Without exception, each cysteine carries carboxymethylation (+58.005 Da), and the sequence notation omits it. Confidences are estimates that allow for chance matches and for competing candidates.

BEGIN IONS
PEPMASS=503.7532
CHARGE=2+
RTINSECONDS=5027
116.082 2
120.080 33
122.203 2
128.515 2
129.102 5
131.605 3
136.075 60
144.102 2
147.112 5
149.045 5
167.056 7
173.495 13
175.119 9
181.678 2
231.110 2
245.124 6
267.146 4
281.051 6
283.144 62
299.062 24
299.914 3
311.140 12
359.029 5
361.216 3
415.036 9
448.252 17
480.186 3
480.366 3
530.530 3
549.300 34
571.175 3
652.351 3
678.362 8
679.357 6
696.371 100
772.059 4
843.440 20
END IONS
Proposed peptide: YFFTSVSR, 99%
Elemental formula: C48H67N11O13
Theoretical neutral mass: 1005.4920 Da
Precursor mass error: -0.1 ppm
Intensity explained: 75%
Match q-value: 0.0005
Taxon: Homo sapiens
Measured neutral mass: 1005.492 Da
Residues whose order the peaks leave open: V6-S7
Peak identities:
| m/z | ion |
|---|---|
| 175.119 | y1 |
| 361.216 | y3 |
| 448.252 | y4 |
| 549.300 | y5 |
| 696.371 | y6 |
| 843.440 | y7 |
| 311.140 | b2 |
| 245.124 | y2-NH3 |
| 678.362 | y6-H2O |
| 283.144 | a2 |
| 120.080 | imm(F) |
| 136.075 | imm(Y) |

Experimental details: Sample origin: Homo sapiens. The sample: material: immortalized podocytes, streptavidin pulldown; treatment: BioID bait Rac1; genotype: nucleotide-free mutant. Digested with trypsin. Instrument: Orbitrap Fusion.